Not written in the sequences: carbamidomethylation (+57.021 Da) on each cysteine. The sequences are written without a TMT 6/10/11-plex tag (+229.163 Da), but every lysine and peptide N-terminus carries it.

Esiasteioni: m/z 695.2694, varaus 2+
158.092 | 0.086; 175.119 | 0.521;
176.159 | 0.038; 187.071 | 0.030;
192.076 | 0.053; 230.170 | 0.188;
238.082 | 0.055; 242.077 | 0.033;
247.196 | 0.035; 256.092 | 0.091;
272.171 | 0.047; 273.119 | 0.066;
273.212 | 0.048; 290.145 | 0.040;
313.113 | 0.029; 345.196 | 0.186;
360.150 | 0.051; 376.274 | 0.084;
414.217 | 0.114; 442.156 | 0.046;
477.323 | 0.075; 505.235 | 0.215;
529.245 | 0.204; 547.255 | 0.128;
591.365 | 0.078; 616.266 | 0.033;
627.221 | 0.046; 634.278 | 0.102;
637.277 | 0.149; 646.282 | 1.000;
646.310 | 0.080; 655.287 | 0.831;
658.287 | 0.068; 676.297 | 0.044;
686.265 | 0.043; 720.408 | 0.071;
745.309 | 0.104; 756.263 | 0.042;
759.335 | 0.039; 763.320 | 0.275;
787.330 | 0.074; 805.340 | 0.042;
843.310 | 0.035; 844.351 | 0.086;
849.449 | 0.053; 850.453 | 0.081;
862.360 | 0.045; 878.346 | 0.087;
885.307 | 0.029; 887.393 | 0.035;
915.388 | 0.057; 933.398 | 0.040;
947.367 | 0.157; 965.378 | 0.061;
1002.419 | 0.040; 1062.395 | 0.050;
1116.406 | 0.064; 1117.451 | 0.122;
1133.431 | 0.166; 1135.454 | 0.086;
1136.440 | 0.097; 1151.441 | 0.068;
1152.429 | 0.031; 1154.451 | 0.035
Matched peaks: [(158.092, "y1-NH3"), (175.119, "y1"), (187.071, "internal EG"), (230.170, "whole tag"), (273.119, "y2-NH3"), (290.145, "y2"), (345.196, "b1"), (360.150, "y3-NH3"), (414.217, "b2-H3PO4"), (505.235, "y5"), (529.245, "b3-H3PO4"), (616.266, "y6-H2O"), (627.221, "b3"), (634.278, "y6"), (646.282, "precursor-H3PO4^2+"), (658.287, "b4-H3PO4"), (686.265, "precursor-H2O^2+"), (745.309, "y7-H2O"), (756.263, "b4"), (763.320, "y7"), (787.330, "b5-H3PO4"), (844.351, "b6-H3PO4"), (878.346, "y8"), (885.307, "b5"), (915.388, "b7-H3PO4"), (947.367, "y9-H3PO4"), (1002.419, "b8-H3PO4"), (1117.451, "b9-H3PO4")]
Likeliest peptide: DS[Phospho]DEEGASDR - 99%
Calculated mass: 1388.5296 Da
Matched intensity: 57%
Backbone bonds with an ion: 7 of 9
From protein: ATP-dependent RNA helicase DDX54 (DDX54, Q8TDD1)
Protein's organism: Homo sapiens
Order not fixed by the main ion series: G6-S8

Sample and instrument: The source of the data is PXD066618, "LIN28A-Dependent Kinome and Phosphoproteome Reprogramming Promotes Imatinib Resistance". In terms of species, the sample is from Homo sapiens. Sample conditions: material: cells; medium: IMDM with GlutaMAX and 10% fetal bovine serum; extract: pSer/pThr phosphopeptides (Ti4+-IMAC). Proteins were subjected to digestion with trypsin. The instrument in this experiment was Q Exactive Plus; ions were fragmented by HCD.